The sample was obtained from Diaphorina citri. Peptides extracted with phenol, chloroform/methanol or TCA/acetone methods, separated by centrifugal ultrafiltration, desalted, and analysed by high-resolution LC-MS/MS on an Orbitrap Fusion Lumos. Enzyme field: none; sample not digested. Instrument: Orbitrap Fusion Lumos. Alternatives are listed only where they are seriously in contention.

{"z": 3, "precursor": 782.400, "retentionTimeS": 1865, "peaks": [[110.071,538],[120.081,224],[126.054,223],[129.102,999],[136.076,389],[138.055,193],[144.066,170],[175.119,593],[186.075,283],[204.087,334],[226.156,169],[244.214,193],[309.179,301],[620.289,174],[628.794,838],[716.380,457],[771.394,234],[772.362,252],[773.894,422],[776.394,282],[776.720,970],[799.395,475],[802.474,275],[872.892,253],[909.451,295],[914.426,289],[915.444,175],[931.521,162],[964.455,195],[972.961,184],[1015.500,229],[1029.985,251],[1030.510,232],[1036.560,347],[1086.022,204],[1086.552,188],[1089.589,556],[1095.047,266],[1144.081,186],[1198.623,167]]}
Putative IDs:
1) RELEAAEDRADSAESNLSLIR | 0.99
Modified residues: none
Cleavages seen: 11 of 20
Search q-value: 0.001
Protein match: Paramyosin, long form (LOC103508718, A0A3Q0IRX6)
Position in protein: 1301-1321
Stretches of unproven order: L3-E4, A5-E7, R9-D11, S12-A13, S15-N16, L17-S18
Ions assigned:
y1+: 175.119
b11-NH3++: 620.289
b11++: 628.794
y13++: 716.380
a7+: 771.394
b14++: 772.362
y14++: 773.894
prec-H2O+++: 776.394
prec-NH3+++: 776.720
b7+: 799.395
y7+: 802.474
b16++: 872.892
y17++: 909.451
b8+: 914.426
y8+: 931.521
b18++: 972.961
y19++: 1030.510
b20++: 1086.022
y10+: 1089.589
y20++: 1095.047